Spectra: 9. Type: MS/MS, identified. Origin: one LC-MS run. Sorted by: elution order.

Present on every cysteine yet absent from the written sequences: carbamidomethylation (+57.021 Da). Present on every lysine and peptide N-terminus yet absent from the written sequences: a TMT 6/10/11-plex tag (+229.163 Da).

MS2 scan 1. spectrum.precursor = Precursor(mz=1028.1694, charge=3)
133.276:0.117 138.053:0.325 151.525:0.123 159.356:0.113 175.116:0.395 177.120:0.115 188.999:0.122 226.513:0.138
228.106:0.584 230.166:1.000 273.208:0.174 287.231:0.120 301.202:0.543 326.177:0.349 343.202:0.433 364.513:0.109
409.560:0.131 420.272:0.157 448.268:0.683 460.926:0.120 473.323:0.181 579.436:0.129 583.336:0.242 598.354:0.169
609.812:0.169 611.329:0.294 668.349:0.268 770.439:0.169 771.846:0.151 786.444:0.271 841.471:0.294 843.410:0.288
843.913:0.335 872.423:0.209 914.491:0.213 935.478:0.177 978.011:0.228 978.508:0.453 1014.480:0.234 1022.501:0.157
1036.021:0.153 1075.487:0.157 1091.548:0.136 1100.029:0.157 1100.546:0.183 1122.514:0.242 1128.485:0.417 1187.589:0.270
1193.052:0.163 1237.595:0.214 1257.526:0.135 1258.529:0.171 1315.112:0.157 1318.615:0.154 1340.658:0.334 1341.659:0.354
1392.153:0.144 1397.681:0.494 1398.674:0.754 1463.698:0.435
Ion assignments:
175.116  y1
230.166  tag ion
273.208  a1
301.202  b1
326.177  y3-NH3
343.202  y3
420.272  a2
448.268  b2
583.336  a3
598.354  y6
611.329  b3
668.349  b4
770.439  y8
841.471  y9
843.410  b11++
843.913  b11++ iso1
978.011  y18++
978.508  y18++ iso1
1100.029  y20++
1128.485  b8
1257.526  b9
1258.529  b9 iso1
1340.658  y14
1341.659  y14 iso1
1397.681  y15
1398.674  y15 iso1
Assignment: AFYGSEEDEAKGPGSEEAATAALPAR (highly likely, 90%)
Modifications: only the fixed ones | Organism: Mus musculus | Observed mass: 3081.486 Da

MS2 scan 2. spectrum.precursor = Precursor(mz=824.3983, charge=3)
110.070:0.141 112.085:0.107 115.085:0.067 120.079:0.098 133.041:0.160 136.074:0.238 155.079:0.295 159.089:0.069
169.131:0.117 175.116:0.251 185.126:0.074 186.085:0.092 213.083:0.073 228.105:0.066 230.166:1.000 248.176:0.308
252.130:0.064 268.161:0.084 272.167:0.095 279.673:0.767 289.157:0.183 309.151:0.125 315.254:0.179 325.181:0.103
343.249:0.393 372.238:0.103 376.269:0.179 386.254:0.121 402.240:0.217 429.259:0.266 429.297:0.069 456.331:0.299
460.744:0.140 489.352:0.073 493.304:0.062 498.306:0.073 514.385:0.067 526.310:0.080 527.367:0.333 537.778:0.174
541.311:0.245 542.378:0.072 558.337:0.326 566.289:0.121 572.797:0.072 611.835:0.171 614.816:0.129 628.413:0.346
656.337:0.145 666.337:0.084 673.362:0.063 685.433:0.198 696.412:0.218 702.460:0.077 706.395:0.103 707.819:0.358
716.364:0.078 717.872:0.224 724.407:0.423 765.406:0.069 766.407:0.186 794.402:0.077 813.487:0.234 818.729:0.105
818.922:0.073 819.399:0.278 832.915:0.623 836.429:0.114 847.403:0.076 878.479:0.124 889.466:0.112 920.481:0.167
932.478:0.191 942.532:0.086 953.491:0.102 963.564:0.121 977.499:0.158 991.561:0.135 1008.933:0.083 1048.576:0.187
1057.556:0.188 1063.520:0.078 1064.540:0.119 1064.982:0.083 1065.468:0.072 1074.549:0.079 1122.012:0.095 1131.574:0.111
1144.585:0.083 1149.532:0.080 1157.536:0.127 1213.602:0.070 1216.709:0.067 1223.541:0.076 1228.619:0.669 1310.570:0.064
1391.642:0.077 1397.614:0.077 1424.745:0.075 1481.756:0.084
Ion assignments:
112.085  imm(R-NH3)
133.041  imm(C(cam))
136.074  imm(Y)
175.116  y1
230.166  tag ion
279.673  y5++
289.157  y3
315.254  a1
343.249  b1
456.331  b2
527.367  b3
541.311  y5-NH3
558.337  y5
628.413  b4
656.337  y6-NH3
673.362  y6
685.433  b5
707.819  y12++
813.487  b6
818.729  prec-NH3+++
819.399  y7-NH3
836.429  y7
932.478  y8-NH3
942.532  b7
1057.556  b8
1063.520  y9-NH3
1064.982  y19++
1144.585  b9
1213.602  b10-H2O
1223.541  y10-NH3
1310.570  y11-NH3
1391.642  b11
1397.614  y12-NH3
Assignment: LLATGQEDSSCMLYDIRGGR (almost certain, 99%)
Modifications: only the fixed ones | Organism: Mus musculus | Observed mass: 2470.173 Da

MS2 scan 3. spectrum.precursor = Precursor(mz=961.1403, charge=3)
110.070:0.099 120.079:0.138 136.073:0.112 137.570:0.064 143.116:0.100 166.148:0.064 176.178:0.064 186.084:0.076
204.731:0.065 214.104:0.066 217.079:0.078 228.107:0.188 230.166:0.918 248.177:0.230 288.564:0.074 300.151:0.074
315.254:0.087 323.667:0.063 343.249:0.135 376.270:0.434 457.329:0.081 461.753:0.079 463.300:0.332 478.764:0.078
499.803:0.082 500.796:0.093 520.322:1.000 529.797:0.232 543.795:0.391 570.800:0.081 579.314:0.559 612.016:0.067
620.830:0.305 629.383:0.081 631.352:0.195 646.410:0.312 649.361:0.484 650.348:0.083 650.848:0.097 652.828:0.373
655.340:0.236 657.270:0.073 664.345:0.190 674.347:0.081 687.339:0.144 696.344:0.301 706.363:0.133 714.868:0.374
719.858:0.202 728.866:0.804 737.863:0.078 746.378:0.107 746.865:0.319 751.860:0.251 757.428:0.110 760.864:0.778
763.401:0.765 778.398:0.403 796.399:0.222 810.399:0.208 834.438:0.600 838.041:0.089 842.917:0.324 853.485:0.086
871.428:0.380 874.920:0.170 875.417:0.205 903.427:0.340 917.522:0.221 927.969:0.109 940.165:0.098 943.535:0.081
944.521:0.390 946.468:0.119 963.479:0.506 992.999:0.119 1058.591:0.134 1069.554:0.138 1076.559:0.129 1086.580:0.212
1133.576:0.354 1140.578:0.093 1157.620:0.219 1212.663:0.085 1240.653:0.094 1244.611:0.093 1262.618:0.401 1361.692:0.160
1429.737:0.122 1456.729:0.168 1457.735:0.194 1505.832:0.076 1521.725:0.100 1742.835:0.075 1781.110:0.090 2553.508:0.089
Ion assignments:
186.084  int. AN
217.079  int. SE
230.166  tag ion
300.151  int. EGL
315.254  a1
343.249  b1
376.270  y1
463.300  y2
520.322  y3
543.795  b7++
570.800  b8-NH3++
579.314  b8++
631.352  y4-H2O
649.361  y4
652.828  b9++
687.339  b10-H2O++
696.344  b10++
746.378  y5-NH3
751.860  b11-H2O++
757.428  b4
760.864  b11++
763.401  y5
810.399  b12++
834.438  y6
853.485  b5-NH3
874.920  b13++
875.417  b13++ iso1
903.427  b14++
963.479  y7
1058.591  a7
1069.554  b7-NH3
1076.559  y8
1086.580  b7
1133.576  y9
1157.620  b8
1240.653  b9-CH4SO
1244.611  y10-H2O
1262.618  y10
1361.692  y11
1456.729  b11-CH4SO
1457.735  b11-CH4SO iso1
Assignment: LREELSEAM[+15.9949]SEVEGLEANEGSK (almost certain, 99%)
Modifications: oxidation on M9 | Organism: Mus musculus | Observed mass: 2880.399 Da

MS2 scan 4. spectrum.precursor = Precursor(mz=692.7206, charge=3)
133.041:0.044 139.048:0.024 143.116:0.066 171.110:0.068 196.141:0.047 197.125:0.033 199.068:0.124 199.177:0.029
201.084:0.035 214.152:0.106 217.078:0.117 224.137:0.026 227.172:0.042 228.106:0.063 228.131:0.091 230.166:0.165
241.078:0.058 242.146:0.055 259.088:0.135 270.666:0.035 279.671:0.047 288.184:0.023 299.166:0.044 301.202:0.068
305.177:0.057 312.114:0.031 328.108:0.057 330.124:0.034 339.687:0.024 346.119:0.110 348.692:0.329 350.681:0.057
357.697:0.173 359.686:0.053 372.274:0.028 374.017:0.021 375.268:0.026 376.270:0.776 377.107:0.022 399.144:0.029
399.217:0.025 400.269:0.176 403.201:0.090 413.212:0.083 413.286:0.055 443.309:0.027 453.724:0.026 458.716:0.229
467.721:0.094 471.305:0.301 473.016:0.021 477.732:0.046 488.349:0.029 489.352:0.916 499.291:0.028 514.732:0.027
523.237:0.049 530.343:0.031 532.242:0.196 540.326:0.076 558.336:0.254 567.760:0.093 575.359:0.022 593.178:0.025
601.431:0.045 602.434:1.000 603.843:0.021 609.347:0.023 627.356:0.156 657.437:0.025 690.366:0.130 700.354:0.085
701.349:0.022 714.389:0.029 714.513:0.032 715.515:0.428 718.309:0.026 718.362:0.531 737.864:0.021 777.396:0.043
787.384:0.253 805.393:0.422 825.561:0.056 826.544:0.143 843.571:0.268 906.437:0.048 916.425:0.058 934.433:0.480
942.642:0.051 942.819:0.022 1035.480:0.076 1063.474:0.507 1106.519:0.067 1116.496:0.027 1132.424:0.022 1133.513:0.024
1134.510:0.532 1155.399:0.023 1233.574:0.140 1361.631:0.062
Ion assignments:
133.041  imm(C(cam))
143.116  int. VA-CO
171.110  int. VA
199.068  int. SE-H2O
199.177  int. IL-CO
201.084  int. EA
214.152  int. QI-CO
217.078  int. SE
227.172  int. IL
228.131  int. VQ
230.166  tag ion
241.078  int. EE-H2O
242.146  int. QI
259.088  int. EE
299.166  int. AVQ
301.202  b1
312.114  int. EEA-H2O
328.108  int. SEE-H2O
330.124  int. EEA
346.119  int. SEE
372.274  a2
376.270  y1
377.107  int. CSE
400.269  b2
443.309  a3
471.305  b3
489.352  y2
530.343  a4
540.326  b4-H2O
558.336  b4
602.434  y3
690.366  a5
700.354  b5-H2O
715.515  y4
718.362  b5
777.396  a6
787.384  b6-H2O
805.393  b6
826.544  y5-NH3
843.571  y5
906.437  a7
916.425  b7-H2O
934.433  b7
942.642  y6
1035.480  a8
1063.474  b8
1106.519  a9
1116.496  b9-H2O
1134.510  b9
1233.574  b10
1361.631  b11
Assignment: AVASCSEEAVQILLK (almost certain, 99%)
Modifications: only the fixed ones | Organism: Mus musculus | Observed mass: 2075.140 Da

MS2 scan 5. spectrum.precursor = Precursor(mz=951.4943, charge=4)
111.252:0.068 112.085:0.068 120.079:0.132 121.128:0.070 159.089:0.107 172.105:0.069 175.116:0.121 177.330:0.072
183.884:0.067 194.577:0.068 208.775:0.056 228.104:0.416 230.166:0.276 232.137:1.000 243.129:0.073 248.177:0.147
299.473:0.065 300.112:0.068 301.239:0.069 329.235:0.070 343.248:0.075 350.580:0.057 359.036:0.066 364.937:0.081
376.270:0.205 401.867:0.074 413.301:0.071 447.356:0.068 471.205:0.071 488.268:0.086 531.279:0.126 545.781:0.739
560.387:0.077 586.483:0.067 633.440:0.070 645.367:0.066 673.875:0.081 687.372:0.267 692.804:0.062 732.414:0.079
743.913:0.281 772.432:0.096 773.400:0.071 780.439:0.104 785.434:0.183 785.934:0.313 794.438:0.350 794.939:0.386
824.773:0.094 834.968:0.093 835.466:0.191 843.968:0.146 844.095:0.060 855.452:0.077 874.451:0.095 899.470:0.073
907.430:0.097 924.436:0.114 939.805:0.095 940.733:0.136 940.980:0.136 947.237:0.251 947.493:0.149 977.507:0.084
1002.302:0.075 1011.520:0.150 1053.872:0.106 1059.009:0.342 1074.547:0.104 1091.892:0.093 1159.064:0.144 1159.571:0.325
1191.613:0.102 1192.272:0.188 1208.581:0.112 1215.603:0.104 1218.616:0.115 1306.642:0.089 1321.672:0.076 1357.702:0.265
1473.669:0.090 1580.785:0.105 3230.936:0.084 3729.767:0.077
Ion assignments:
112.085  imm(R-NH3)
175.116  y1
230.166  tag ion
232.137  y2
243.129  int. EI
301.239  a1
329.235  b1
488.268  b6++
531.279  y5
545.781  b7++
687.372  b10++
732.414  b4-NH3
743.913  b11++
773.400  y7
785.434  b12-H2O++
785.934  b12-NH3++
794.438  b12++
794.939  b12++ iso1
834.968  b13-H2O++
835.466  b13-NH3++
843.968  b13++
874.451  y8
924.436  y17++
947.237  prec-NH3++++
947.493  prec-NH3++++ iso1
1053.872  b27+++
1059.009  y20++
1159.064  y22++
1159.571  y22++ iso1
1215.603  y23++
1218.616  y12
1321.672  b22++
Assignment: VYTRPEDLGLLTVPATQREESGSSLTEILADGR (highly likely, 90%)
Modifications: only the fixed ones | Organism: Mus musculus | Observed mass: 3801.948 Da

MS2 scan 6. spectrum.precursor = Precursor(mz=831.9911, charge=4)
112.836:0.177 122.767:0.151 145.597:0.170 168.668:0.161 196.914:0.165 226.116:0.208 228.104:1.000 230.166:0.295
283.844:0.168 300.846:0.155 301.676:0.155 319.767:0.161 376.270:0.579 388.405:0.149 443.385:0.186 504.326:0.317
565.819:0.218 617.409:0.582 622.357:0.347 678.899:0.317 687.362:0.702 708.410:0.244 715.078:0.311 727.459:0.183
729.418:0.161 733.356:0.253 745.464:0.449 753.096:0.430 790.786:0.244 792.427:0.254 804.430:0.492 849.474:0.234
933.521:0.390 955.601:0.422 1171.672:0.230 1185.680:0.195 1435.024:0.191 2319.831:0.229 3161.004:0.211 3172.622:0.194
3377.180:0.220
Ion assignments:
230.166  tag ion
376.270  y1
504.326  y2
565.819  b6++
617.409  y3
622.357  b7++
678.899  b8++
715.078  b13+++
727.459  y4-H2O
745.464  y4
753.096  b14+++
790.786  b15+++
955.601  y6
1185.680  b15++
Assignment: DKPTETLLNTVKDNLPIQIQK (almost certain, 99%)
Modifications: only the fixed ones | Organism: Mus musculus | Observed mass: 3323.935 Da

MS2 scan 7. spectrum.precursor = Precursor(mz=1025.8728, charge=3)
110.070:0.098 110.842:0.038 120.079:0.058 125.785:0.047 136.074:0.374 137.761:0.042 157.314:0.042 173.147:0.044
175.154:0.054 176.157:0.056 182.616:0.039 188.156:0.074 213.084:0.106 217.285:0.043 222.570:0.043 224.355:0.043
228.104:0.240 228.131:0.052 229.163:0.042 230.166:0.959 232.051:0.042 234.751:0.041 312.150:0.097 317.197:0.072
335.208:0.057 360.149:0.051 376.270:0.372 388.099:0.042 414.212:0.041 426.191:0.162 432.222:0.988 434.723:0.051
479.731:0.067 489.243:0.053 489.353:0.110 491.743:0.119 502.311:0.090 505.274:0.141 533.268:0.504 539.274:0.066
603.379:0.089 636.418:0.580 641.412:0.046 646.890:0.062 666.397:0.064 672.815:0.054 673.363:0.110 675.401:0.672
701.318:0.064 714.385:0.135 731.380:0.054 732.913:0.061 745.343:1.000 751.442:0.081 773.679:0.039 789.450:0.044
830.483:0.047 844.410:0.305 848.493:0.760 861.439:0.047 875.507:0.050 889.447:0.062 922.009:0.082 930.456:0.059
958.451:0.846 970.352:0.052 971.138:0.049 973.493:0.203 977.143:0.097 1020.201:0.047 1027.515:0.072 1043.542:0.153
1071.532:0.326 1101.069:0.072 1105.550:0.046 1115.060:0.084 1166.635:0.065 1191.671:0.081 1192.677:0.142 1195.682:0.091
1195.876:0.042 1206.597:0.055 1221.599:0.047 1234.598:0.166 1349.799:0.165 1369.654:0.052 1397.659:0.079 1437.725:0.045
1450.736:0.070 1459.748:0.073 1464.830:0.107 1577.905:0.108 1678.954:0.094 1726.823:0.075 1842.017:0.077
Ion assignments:
120.079  imm(F)
136.074  imm(Y)
213.084  int. PD
228.131  int. NI
230.166  tag ion
312.150  int. PDV
317.197  b1
360.149  int. PDF
376.270  y1
414.212  b2-H2O
426.191  int. PDVN
432.222  b2
489.353  y2
502.311  int. GSK
505.274  a3
533.268  b3
539.274  int. PDVNI
603.379  y6++
636.418  y3
646.890  y7++
666.397  y8-H2O++
675.401  y8++
732.913  y9++
745.343  b5
751.442  y4
789.450  y10++
830.483  y5-H2O
844.410  b6
848.493  y5
930.456  a7
958.451  b7
1020.201  prec-NH3+++
1043.542  a8
1071.532  b8
1105.550  b16-H2O++
1206.597  a9
1234.598  b9
1349.799  y8
1369.654  a10
1397.659  b10
1464.830  y9
1577.905  y10
1678.954  y11
1726.823  b13
1842.017  y12
Assignment: SDTPDVNIYYTLDGSKPDFLK (almost certain, 99%)
Modifications: only the fixed ones | Organism: Mus musculus | Observed mass: 3074.597 Da

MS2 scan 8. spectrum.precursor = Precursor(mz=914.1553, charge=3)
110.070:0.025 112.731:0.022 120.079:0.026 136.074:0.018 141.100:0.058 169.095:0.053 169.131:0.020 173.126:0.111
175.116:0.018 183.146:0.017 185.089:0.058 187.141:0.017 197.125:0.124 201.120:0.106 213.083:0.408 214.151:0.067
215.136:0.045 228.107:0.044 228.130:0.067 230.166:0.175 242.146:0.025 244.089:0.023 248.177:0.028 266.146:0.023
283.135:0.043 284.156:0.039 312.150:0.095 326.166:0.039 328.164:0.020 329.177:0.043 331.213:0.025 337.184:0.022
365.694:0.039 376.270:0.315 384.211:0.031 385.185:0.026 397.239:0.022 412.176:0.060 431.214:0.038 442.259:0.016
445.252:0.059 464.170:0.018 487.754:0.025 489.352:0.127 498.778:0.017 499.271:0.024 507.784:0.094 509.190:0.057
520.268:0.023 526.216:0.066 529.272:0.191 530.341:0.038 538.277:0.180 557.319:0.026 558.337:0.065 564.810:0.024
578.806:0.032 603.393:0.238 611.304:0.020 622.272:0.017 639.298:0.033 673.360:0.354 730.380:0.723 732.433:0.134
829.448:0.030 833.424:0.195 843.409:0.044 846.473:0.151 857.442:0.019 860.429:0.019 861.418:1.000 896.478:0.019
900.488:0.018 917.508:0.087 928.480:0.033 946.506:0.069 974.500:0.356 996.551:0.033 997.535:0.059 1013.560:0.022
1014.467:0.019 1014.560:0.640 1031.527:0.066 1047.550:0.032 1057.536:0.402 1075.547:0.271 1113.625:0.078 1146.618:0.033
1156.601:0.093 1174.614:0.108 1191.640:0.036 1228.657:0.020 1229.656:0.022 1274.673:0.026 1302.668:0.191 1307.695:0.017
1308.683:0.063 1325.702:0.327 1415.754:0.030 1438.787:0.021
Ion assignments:
141.100  int. PA-CO
169.095  int. PA
169.131  int. VP-CO
173.126  int. TV-CO
185.089  int. PD-CO
187.141  int. IT-CO
197.125  int. VP
201.120  int. TV
213.083  int. PD
214.151  int. QL-CO
215.136  int. IT
228.130  int. NL
230.166  tag ion
242.146  int. QL
244.089  int. NE
283.135  int. PAN
312.150  int. PDV
326.166  int. LPD
329.177  int. TVQ
331.213  b1
376.270  y1
412.176  int. PANE
442.259  int. ITVQ
445.252  b2
489.352  y2
498.778  y7-H2O++
499.271  y7-NH3++
507.784  y7++
526.216  int. PANEN
530.341  a3
557.319  y8++
558.337  b3
603.393  y3
639.298  int. PANENI
673.360  b4
730.380  b5
732.433  y4
829.448  y5-NH3
833.424  a6
843.409  b6-H2O
846.473  y5
861.418  b6
900.488  y6-NH3
917.508  y6
946.506  a7
974.500  b7
996.551  y7-H2O
997.535  y7-NH3
1014.560  y7
1047.550  a8
1057.536  b8-H2O
1075.547  b8
1113.625  y8
1146.618  a9
1156.601  b9-H2O
1174.614  b9
1228.657  y9
1229.656  y9 iso1
1274.673  a10
1302.668  b10
1307.695  y10-H2O
1308.683  y10-NH3
1325.702  y10
1415.754  b11
1438.787  y11
Assignment: TNLDGMITVQLPDVPANENIK (almost certain, 99%)
Modifications: only the fixed ones | Observed mass: 2739.444 Da

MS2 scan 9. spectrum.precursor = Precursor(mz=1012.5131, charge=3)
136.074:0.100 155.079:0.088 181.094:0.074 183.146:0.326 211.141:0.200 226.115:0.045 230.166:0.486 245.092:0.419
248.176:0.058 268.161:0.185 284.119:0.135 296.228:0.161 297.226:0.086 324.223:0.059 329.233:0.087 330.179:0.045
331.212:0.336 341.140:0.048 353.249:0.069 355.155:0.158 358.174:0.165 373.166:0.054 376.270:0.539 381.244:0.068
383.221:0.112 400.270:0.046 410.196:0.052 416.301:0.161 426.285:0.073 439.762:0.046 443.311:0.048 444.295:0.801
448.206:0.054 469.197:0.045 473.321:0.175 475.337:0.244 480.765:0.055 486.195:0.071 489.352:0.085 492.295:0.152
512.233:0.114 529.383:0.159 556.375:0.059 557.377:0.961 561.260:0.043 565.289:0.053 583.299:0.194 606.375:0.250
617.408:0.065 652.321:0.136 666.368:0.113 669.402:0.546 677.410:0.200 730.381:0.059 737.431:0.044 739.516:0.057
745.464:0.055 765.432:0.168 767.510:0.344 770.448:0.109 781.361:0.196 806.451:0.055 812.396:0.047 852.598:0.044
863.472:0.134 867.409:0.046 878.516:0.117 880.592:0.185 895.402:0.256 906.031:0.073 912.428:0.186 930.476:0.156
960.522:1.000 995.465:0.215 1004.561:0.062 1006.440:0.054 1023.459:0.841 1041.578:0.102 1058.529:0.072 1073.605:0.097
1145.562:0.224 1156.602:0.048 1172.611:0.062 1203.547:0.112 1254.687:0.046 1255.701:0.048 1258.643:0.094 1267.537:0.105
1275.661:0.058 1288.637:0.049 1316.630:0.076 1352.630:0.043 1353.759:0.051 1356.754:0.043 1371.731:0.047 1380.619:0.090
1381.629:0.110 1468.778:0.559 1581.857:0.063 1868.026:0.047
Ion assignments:
136.074  imm(Y)
230.166  tag ion
268.161  int. PIG
284.119  int. PGE
324.223  int. LPI
329.233  b1
355.155  int. PGEA
358.174  int. PM[+15.9949]L
373.166  int. GLSD
376.270  y1
381.244  int. LPIG
469.197  int. ENQP
475.337  y2
480.765  y7++
486.195  int. PGEAM
492.295  b2
583.299  int. PIGLSD
606.375  y3
652.321  b3
677.410  y4
781.361  b4
806.451  y5
863.472  y6
867.409  a5
895.402  b5
960.522  y7
995.465  a6
1006.440  b6-NH3
1023.459  b6
1073.605  y8
1203.547  b8-CH4SO
1258.643  y10-NH3
1267.537  b8
1275.661  y10
1316.630  b9-CH4SO
1352.630  a9
1380.619  b9
1381.629  b9 iso1
Assignment: VYCENQPM[+15.9949]LPIGLSDIPGEAMVK (almost certain, 99%)
Modifications: oxidation on M8 | Observed mass: 3034.517 Da

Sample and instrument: The sample was sourced from Mus musculus. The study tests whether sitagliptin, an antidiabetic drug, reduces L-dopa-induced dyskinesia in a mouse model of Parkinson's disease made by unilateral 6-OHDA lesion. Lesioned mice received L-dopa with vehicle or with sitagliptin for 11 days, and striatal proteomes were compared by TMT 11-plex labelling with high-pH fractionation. Sample conditions: run type: fraction series; material: striatum; mixed conditions: vehicle + L-dopa and sitagliptin + L-dopa; fraction: fraction 03. Digestion: trypsin. Precursors were fragmented using HCD; instrument: Orbitrap Exploris 240.